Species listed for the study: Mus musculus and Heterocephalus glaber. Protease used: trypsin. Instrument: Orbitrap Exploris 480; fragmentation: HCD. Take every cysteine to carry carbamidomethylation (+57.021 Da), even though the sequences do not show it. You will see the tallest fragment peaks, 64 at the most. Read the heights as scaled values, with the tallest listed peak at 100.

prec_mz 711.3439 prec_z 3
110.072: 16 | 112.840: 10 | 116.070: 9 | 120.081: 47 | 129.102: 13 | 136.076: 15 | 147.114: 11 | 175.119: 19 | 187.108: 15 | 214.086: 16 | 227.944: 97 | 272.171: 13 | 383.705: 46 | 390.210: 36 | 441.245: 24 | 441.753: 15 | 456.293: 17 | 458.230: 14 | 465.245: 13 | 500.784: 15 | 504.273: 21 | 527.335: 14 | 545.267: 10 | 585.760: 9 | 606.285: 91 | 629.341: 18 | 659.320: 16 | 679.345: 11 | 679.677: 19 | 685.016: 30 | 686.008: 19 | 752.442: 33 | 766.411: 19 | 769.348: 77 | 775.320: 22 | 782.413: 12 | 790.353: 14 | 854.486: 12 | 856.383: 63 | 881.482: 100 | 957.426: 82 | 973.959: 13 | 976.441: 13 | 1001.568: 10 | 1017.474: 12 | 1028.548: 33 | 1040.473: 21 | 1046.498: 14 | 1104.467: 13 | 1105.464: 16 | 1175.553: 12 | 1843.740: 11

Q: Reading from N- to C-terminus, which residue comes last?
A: R (arginine).

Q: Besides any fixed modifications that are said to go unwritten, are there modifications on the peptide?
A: Yes, the peptide carries oxidation on M10.

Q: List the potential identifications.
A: VSLRAPQEFM(ox)TSYSEAGSR
Confidence: 99%

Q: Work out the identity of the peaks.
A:
y1: 175.119
y4: 390.210
y6: 606.285
y7: 769.348
y8: 856.383
y9: 957.426
y10: 1104.467
b2: 187.108
b4: 456.293
b5: 527.335
b7: 752.442
b8: 881.482
b8++: 441.245
b9: 1028.548
imm F: 120.081
imm Y: 136.076
y10 isotope: 1105.464

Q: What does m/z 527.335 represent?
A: You are looking at b5 at m/z 527.335, which corresponds to the first 5 residues (VSLRA), charge 1+.